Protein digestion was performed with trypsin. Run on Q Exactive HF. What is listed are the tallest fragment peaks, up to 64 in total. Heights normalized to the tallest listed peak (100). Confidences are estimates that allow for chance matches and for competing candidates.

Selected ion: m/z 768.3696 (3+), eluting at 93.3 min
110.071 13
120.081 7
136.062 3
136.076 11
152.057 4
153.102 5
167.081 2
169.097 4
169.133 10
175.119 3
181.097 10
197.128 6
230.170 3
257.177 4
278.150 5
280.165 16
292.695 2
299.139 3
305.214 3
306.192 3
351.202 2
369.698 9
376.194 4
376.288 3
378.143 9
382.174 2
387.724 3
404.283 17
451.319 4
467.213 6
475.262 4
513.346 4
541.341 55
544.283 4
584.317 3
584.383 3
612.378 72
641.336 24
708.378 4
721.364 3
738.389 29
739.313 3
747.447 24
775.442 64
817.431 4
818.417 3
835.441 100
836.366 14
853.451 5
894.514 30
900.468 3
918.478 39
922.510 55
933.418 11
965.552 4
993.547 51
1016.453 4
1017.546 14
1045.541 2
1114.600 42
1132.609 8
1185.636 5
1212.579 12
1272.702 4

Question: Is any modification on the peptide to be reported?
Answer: Yes, the peptide carries a TMTpro tag on the N-terminus, phosphorylation on T9 and phosphorylation on S13.

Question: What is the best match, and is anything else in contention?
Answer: (+304.21)-VHAYFAPVT(+79.97)PPPS(+79.97)VGGSR
Confidence in the match: almost certain

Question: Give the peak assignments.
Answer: 110.071 (H immonium) | 120.081 (F immonium) | 136.076 (Y immonium) | 169.097 (internal-AP) | 169.133 (internal-PV-CO) | 175.119 (y1) | 197.128 (internal-PV) | 305.214 (intact tag) | 369.698 (y8-H3PO4 2+) | 376.194 (y4) | 376.288 (a1) | 378.143 (internal-PVT(+79.97)) | 382.174 (internal-AYF) | 404.283 (b1) | 467.213 (y9 2+) | 475.262 (y5) | 513.346 (a2) | 541.341 (b2) | 544.283 (y6-H3PO4) | 584.383 (a3) | 612.378 (b3) | 641.336 (y7-H3PO4) | 738.389 (y8-H3PO4) | 739.313 (y7) | 747.447 (a4) | 775.442 (b4) | 835.441 (y9-H3PO4) | 836.366 (y8) | 894.514 (a5) | 922.510 (b5) | 933.418 (y9) | 965.552 (a6) | 993.547 (b6) | 1016.453 (y10-H3PO4) | 1212.579 (y12-H3PO4) | 1272.702 (b9-H3PO4)